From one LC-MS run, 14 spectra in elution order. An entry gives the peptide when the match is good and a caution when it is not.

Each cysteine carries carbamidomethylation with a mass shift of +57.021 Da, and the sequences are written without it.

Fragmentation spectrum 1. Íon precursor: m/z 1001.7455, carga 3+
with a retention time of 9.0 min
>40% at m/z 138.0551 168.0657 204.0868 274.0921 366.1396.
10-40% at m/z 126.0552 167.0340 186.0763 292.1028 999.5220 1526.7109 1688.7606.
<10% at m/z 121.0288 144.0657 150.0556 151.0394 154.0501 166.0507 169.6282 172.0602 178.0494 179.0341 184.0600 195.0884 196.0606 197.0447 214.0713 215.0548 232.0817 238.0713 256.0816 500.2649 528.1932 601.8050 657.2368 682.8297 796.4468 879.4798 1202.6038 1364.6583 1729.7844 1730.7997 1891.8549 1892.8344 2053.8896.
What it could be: none found
Neutral mass: 3002.215 Da

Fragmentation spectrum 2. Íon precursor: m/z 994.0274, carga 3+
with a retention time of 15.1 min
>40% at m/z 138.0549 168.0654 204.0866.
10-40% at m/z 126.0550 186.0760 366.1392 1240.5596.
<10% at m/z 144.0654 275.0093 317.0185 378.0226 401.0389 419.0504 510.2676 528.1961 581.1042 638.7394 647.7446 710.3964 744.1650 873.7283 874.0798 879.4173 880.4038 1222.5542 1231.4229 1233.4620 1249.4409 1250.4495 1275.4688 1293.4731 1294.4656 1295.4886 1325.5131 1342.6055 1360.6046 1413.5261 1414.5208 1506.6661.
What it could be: not identified
Neutral mass: 2979.060 Da

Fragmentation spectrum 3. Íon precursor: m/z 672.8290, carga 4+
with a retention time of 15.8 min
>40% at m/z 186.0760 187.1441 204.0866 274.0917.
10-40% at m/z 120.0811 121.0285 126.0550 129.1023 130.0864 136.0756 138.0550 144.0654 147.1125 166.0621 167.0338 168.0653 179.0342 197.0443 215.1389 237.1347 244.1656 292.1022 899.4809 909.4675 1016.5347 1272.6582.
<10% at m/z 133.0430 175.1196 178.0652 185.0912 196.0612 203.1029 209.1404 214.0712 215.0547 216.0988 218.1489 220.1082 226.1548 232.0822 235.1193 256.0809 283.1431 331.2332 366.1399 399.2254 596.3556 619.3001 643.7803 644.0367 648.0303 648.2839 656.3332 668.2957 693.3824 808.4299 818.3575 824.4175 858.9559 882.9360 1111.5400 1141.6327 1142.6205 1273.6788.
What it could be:
1) TITTTEIMNKPEETAKPK and O-linked sugar of composition HexNAc1Hex1NeuAc1 (+656.228 Da), position not fixed by the fragments, probability 90%
Neutral mass: 2687.287 Da
Peaks accounted for: y1-18 = 129.1023; y1-17 = 130.0864; oxonium HexNAc fragment = 138.0550; oxonium HexNAc fragment = 144.0654; y1 = 147.1125; oxonium HexNAc-2H2O = 168.0653; TT-18 internal = 185.0912; oxonium HexNAc-H2O = 186.0760; a2 = 187.1441; TT internal = 203.1029; oxonium HexNAc = 204.0866; b2 = 215.1389; y2-18 = 226.1548; y2 = 244.1656; oxonium NeuAc-H2O = 274.0917; oxonium NeuAc = 292.1022; oxonium HexHexNAc = 366.1399; b4-18 = 399.2254; y12^2+ = 693.3824; y14^2+ = 808.4299; y15^2+ = 858.9559; y8 = 899.4809; y16^2+ = 909.4675; Y0^2+ = 1016.5347; y10 = 1141.6327; y11 = 1272.6582

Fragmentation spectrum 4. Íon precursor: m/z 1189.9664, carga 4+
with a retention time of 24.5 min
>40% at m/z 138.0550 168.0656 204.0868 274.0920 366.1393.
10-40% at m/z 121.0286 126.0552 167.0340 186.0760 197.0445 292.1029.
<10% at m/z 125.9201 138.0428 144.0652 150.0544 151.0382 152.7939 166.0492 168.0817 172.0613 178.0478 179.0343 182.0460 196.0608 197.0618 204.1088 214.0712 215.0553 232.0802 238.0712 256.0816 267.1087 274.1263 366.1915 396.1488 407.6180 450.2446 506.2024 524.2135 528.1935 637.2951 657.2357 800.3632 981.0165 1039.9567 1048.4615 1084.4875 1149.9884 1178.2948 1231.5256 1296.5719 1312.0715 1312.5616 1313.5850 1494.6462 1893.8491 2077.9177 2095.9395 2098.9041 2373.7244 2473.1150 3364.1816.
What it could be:
1) EHEGAIYPDNTTDFQR, glycosylated (about 2864 Da of glycan, composition uncertain), probability 90%
Neutral mass: 4755.836 Da
Peaks accounted for: oxonium HexNAc fragment = 138.0550; oxonium HexNAc fragment = 144.0652; oxonium HexNAc-2H2O = 168.0656; oxonium HexNAc-H2O = 186.0760; oxonium HexNAc = 204.0868; b2 = 267.1087; oxonium HexHexNAc = 366.1393; b3 = 396.1488; y3 = 450.2446; b5-18 = 506.2024; b5 = 524.2135; oxonium Hex2HexNAc = 528.1935; b6 = 637.2951; b7 = 800.3632; Y1^2+ = 1048.4615; Y2^2+ = 1149.9884; Y4^2+ = 1312.0715; Y1 = 2095.9395

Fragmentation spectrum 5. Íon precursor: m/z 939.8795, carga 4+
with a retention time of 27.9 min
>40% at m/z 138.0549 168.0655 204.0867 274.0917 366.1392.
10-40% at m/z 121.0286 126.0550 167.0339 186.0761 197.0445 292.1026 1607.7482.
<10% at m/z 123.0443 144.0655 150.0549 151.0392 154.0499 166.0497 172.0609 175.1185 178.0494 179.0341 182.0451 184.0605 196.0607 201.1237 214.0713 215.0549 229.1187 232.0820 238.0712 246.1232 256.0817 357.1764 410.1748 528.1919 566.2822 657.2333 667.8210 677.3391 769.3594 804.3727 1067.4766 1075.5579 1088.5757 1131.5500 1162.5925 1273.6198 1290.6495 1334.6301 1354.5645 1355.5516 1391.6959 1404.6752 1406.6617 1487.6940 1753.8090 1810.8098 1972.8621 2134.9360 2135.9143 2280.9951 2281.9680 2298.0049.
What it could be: unassigned
Neutral mass: 3755.489 Da

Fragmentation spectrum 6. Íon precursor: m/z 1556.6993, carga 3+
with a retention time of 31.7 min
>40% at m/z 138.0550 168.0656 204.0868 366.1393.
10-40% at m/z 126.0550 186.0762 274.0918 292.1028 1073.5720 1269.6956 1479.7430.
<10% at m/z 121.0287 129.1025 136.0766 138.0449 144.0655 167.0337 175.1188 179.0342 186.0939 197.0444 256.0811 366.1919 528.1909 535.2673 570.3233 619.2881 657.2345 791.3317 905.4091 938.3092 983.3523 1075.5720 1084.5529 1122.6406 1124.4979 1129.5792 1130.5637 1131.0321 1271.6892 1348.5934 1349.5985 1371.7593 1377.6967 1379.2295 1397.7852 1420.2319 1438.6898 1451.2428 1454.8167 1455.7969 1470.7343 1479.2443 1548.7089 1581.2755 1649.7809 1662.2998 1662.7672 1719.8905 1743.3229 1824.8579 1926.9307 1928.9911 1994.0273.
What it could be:
1) VN[+1913.6770]ITVCGEYTYGKPVPGLATVSLCR, probability 90%
Modifications: an N-glycan of composition HexNAc4Hex5NeuAc1 on N2; Calculated mass: 4667.0651 Da; Precursor error: +2.4 ppm; Bonds covered: 6 of 24; Neutral mass: 4667.076 Da
Peaks accounted for: imm. Y = 136.0766; oxonium HexNAc fragment = 138.0550; oxonium HexNAc fragment = 144.0655; oxonium HexNAc-2H2O = 168.0656; y1 = 175.1188; oxonium HexNAc-H2O = 186.0762; oxonium HexNAc = 204.0868; oxonium NeuAc-H2O = 274.0918; oxonium NeuAc = 292.1028; oxonium HexHexNAc = 366.1393; oxonium Hex2HexNAc = 528.1909; y4 = 535.2673; oxonium HexHexNAcNeuAc = 657.2345; y10 = 1073.5720; y12 = 1269.6956; Y0^2+ = 1377.6967; y13 = 1397.7852; y14 = 1454.8167; Y1^2+ = 1479.2443; Y1^2+ 13C = 1479.7430; y18-17 = 1994.0273

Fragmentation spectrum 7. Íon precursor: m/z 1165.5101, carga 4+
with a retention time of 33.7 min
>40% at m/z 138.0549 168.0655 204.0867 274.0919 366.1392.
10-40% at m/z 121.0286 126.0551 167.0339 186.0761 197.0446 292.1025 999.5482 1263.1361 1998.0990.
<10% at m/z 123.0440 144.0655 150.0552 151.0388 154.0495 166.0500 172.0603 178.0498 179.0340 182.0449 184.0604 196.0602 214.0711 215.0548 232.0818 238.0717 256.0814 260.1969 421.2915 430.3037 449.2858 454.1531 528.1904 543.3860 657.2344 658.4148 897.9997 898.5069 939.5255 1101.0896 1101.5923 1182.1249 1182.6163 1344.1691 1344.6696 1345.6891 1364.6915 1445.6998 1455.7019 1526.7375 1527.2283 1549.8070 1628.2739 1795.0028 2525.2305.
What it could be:
1) VVLHPNYSQVDIGLIK carrying about 2864 Da of N-glycan of unsettled composition, probability 90%
Neutral mass: 4658.011 Da
Peaks accounted for: oxonium HexNAc fragment = 138.0549; oxonium HexNAc fragment = 144.0655; oxonium HexNAc-2H2O = 168.0655; oxonium HexNAc-H2O = 186.0761; oxonium HexNAc = 204.0867; y2 = 260.1969; oxonium HexHexNAc = 366.1392; a4 = 421.2915; y4 = 430.3037; b4 = 449.2858; oxonium Hex2HexNAc = 528.1904; y5 = 543.3860; y6 = 658.4148; Y0^2+ = 897.9997; Y0^2+ 13C = 898.5069; Y1^2+ = 999.5482; Y2^2+ = 1101.0896; Y2^2+ 13C = 1101.5923; Y3^2+ = 1182.1249; Y3^2+ 13C = 1182.6163; Y4^2+ = 1263.1361; Y5^2+ = 1344.1691; Y5^2+ 13C = 1344.6696; Y0 = 1795.0028; Y1 = 1998.0990

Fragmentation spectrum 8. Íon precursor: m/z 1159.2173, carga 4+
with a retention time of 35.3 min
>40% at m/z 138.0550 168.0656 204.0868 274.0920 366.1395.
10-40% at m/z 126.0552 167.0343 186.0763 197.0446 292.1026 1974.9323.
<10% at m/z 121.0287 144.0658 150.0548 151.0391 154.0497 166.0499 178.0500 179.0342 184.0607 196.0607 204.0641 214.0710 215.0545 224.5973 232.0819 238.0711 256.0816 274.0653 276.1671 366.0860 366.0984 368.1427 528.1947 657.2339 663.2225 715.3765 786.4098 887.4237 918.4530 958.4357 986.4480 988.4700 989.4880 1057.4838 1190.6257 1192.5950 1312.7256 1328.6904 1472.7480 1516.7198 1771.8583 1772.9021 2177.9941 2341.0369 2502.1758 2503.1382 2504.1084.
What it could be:
1) VCQDCPLLAPLN[+2861.0001]DTR as its M+1 isotope, probability 90%
Modifications: an N-glycan of composition HexNAc5Hex6NeuAc3 on N12; Calculated mass: 4631.8394 Da; Bonds covered: 4 of 14; Neutral mass: 4632.840 Da (M+1 peak)
Peaks accounted for: oxonium HexNAc fragment = 138.0550; oxonium HexNAc fragment = 144.0658; oxonium HexNAc-2H2O = 168.0656; oxonium HexNAc-H2O = 186.0763; oxonium HexNAc = 204.0868; oxonium NeuAc-H2O = 274.0920; y2 = 276.1671; oxonium NeuAc = 292.1026; oxonium HexHexNAc = 366.1395; oxonium Hex2HexNAc = 528.1947; oxonium HexHexNAcNeuAc = 657.2339; b5 = 663.2225; y6 = 715.3765; y7 = 786.4098; b8 = 986.4480; b9 = 1057.4838; Y0 = 1771.8583; Y1 = 1974.9323; Y2 = 2177.9941

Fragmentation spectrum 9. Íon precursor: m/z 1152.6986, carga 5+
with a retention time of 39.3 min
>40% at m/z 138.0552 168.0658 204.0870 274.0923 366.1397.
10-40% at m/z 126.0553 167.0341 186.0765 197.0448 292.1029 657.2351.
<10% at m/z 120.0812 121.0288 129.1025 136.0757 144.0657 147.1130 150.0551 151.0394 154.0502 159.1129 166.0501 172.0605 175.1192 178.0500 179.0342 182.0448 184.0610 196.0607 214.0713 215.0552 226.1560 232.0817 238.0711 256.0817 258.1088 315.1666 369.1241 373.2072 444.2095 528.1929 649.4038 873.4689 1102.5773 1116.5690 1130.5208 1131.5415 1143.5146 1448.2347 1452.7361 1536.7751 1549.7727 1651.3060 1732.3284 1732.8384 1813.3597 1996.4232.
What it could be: unidentified
Neutral mass: 5758.457 Da

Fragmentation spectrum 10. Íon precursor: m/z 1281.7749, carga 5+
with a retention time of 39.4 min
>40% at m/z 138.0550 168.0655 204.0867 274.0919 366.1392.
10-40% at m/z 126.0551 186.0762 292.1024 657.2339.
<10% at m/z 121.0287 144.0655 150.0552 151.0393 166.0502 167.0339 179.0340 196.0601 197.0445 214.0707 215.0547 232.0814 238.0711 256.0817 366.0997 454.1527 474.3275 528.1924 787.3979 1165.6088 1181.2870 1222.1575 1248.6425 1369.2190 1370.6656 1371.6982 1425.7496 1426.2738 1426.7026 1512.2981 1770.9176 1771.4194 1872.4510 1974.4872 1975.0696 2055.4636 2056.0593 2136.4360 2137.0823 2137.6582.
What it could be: none found
Neutral mass: 6403.838 Da

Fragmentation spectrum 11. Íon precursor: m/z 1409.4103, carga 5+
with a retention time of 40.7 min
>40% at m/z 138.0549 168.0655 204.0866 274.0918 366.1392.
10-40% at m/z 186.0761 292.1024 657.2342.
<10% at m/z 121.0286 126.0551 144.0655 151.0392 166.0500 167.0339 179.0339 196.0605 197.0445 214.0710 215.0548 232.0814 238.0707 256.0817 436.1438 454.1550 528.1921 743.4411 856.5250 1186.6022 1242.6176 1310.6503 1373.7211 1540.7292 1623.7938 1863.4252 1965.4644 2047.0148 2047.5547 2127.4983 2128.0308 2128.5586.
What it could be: none found
Neutral mass: 7042.015 Da

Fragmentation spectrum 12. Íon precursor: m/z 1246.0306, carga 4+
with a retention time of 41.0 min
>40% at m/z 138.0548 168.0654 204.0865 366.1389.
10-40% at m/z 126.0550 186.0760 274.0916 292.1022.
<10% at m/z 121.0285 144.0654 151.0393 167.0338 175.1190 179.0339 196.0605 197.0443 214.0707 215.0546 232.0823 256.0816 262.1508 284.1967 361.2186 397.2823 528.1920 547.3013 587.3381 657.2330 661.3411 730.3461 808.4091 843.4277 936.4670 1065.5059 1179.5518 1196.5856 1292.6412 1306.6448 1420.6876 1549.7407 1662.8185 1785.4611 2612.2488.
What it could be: none found
Neutral mass: 4980.093 Da

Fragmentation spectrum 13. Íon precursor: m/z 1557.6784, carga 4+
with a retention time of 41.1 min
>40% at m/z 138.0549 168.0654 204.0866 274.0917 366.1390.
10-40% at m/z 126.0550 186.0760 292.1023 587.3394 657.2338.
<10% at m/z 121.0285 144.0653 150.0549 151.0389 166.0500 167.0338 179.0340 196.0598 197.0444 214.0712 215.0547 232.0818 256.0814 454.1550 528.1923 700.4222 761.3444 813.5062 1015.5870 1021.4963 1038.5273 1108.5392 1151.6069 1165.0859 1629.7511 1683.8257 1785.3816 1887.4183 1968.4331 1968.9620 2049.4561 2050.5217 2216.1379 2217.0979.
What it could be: no peptide assigned
Neutral mass: 6226.684 Da

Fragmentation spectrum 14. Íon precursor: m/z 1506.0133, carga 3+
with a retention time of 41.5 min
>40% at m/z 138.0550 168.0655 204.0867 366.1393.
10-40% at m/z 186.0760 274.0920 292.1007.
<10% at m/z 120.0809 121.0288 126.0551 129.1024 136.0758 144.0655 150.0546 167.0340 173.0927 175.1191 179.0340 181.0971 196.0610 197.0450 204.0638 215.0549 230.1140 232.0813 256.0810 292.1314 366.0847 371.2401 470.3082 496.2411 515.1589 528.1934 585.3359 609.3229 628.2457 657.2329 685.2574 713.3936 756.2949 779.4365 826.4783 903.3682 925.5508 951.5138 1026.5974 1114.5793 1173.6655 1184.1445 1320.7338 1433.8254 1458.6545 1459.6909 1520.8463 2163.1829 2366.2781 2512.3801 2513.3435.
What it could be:
1) VSNQTLSLFFTVLQDVPVR carrying about 2353 Da of N-glycan of unsettled composition, probability 90%
Neutral mass: 4515.018 Da
Peaks accounted for: imm. F = 120.0809; oxonium HexNAc fragment = 138.0550; oxonium HexNAc fragment = 144.0655; oxonium HexNAc-2H2O = 168.0655; y1 = 175.1191; oxonium HexNAc-H2O = 186.0760; oxonium HexNAc = 204.0867; QT internal = 230.1140; oxonium HexHexNAc = 366.1393; y3 = 371.2401; y4 = 470.3082; oxonium Hex2HexNAc = 528.1934; y5 = 585.3359; y6 = 713.3936; y7 = 826.4783; y8 = 925.5508; y9 = 1026.5974; y10 = 1173.6655; y11 = 1320.7338; y12 = 1433.8254; y13 = 1520.8463; Y0 = 2163.1829; Y1 = 2366.2781

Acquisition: Sample origin: Homo sapiens. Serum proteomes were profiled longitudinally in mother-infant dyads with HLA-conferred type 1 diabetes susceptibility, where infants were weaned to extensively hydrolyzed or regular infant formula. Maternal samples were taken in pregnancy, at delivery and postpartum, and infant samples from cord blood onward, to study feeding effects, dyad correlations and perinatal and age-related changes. Serum diluted in 8 M urea, reduced (DTT), alkylated (IAA), trypsin digested, SepPak desalted; 500 ng on EASY-nLC 1200 with 40 cm C18 column, Q Exactive HF, data-dependent top-15 HCD. Sample details: material: serum; clinical group: HLA-conferred type 1 diabetes risk; time: time of delivery. Proteolysis was carried out with trypsin. The instrument was Q Exactive HF, and the fragmentation method was HCD.